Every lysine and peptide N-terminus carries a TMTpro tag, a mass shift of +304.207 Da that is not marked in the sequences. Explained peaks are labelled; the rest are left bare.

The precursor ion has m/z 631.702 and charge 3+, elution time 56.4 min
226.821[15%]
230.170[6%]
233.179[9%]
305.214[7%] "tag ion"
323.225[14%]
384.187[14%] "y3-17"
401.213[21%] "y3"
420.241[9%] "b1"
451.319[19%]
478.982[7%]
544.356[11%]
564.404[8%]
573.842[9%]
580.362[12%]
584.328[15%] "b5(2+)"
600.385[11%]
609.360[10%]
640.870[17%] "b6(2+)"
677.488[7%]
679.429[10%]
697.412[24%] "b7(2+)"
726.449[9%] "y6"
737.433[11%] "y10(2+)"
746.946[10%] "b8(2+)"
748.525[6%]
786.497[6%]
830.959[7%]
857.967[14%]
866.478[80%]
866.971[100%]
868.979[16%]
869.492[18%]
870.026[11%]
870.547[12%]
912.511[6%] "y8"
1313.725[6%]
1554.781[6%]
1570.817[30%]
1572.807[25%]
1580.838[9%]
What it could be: {"DEKGELLVPER": "99%"}
Chemical formula: C71[13C]14H143N17[15N]4O26
Share of listed intensity explained: 22%
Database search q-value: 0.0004
Precursor neutral mass: 1892.084 Da
Residues whose order the peaks leave open: E2-K3, G4-E5, P9-R11

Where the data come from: Proteins were subjected to digestion with trypsin. Mass spectrometer: Orbitrap Fusion Lumos.